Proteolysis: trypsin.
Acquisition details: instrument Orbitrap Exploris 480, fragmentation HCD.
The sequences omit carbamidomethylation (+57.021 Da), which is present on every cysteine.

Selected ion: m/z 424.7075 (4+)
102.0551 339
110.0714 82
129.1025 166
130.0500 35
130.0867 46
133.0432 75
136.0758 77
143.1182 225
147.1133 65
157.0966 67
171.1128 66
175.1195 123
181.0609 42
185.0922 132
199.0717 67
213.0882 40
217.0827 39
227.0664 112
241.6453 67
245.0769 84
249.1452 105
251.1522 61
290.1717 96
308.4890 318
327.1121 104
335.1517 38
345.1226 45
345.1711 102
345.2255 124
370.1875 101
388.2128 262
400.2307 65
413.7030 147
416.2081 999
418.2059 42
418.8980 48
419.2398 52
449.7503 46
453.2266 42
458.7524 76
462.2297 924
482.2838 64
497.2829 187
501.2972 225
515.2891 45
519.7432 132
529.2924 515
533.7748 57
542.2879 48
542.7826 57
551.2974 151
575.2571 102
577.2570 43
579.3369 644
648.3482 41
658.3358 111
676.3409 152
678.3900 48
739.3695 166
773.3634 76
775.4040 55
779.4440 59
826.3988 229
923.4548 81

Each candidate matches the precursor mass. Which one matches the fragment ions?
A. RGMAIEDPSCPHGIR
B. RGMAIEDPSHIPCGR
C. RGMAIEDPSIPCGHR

Best fit: A
Matches (b and y ions) = 19 for A, 14 for B and 14 for C.

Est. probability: 99%
Interpreted peaks: 102.0551 imm E; 110.0714 imm H; 133.0432 imm C(cam); 143.1182 internal GI-CO; 157.0966 internal PS-CO; 171.1128 internal GI; 175.1195 y1; 185.0922 internal PS; 213.0882 internal DP; 217.0827 internal ED-CO; 227.0664 internal ED-H2O; 241.6453 y4++; 245.0769 internal ED; 290.1717 y5++; 308.4890 y8+++; 327.1121 internal PSC-H2O; 345.1226 internal PSC; 345.1711 b3; 345.2255 y3; 370.1875 y6++; 388.2128 a4; 413.7030 y7++; 416.2081 b4; 453.2266 y8-H2O++; 462.2297 y8++; 482.2838 y4; 501.2972 a5; 519.7432 y9++; 529.2924 b5; 575.2571 y10-H2O++; 579.3369 y5; 658.3358 b6; 739.3695 y6; 773.3634 b7; 826.3988 y7; 923.4548 y8